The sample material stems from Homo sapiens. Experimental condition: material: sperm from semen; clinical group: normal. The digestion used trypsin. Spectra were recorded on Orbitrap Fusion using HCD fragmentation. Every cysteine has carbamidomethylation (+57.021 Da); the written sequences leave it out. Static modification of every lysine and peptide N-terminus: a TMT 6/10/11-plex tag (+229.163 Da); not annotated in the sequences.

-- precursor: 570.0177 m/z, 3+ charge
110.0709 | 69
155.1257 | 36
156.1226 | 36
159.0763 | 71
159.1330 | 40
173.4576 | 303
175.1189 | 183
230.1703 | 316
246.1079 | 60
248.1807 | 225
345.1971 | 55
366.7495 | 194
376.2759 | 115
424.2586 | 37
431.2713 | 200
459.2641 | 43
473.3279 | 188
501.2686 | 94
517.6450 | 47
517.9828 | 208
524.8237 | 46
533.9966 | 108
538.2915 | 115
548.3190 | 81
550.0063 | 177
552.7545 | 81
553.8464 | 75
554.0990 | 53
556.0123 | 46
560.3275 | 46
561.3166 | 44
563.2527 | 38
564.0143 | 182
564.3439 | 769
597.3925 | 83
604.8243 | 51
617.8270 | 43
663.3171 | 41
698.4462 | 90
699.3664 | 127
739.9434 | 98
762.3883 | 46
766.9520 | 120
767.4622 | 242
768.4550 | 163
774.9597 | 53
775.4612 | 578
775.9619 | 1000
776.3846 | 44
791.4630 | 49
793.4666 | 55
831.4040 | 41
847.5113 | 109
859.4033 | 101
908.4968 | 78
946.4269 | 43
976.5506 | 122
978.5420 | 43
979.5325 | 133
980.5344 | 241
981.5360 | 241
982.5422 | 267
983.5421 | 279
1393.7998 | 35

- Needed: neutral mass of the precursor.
  1707.031 Da, calculated as (m/z − 1.00728) × 3.

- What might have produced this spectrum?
  KMEESLKR 90%

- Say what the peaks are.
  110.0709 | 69 n/a
155.1257 | 36 n/a
156.1226 | 36 n/a
159.0763 | 71 n/a
159.1330 | 40 n/a
173.4576 | 303 n/a
175.1189 | 183 y1
230.1703 | 316 whole tag
246.1079 | 60 n/a
248.1807 | 225 n/a
345.1971 | 55 n/a
366.7495 | 194 y4^2
376.2759 | 115 n/a
424.2586 | 37 b3^2
431.2713 | 200 y5^2
459.2641 | 43 n/a
473.3279 | 188 n/a
501.2686 | 94 n/a
517.6450 | 47 n/a
517.9828 | 208 n/a
524.8237 | 46 n/a
533.9966 | 108 n/a
538.2915 | 115 n/a
548.3190 | 81 n/a
550.0063 | 177 n/a
552.7545 | 81 n/a
553.8464 | 75 n/a
554.0990 | 53 n/a
556.0123 | 46 n/a
560.3275 | 46 n/a
561.3166 | 44 y7^2
563.2527 | 38 n/a
564.0143 | 182 p-H2O^3
564.3439 | 769 p-NH3^3
597.3925 | 83 n/a
604.8243 | 51 n/a
617.8270 | 43 n/a
663.3171 | 41 n/a
698.4462 | 90 n/a
699.3664 | 127 n/a
739.9434 | 98 n/a
762.3883 | 46 n/a
766.9520 | 120 n/a
767.4622 | 242 b7^2
768.4550 | 163 n/a
774.9597 | 53 n/a
775.4612 | 578 n/a
775.9619 | 1000 n/a
776.3846 | 44 n/a
791.4630 | 49 n/a
793.4666 | 55 n/a
831.4040 | 41 n/a
847.5113 | 109 b3
859.4033 | 101 n/a
908.4968 | 78 n/a
946.4269 | 43 n/a
976.5506 | 122 b4
978.5420 | 43 n/a
979.5325 | 133 n/a
980.5344 | 241 n/a
981.5360 | 241 n/a
982.5422 | 267 n/a
983.5421 | 279 n/a
1393.7998 | 35 n/a

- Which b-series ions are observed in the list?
  b3, b4 and b7.

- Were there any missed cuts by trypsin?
  No cut occurred after K1 and K7, so the count is 2.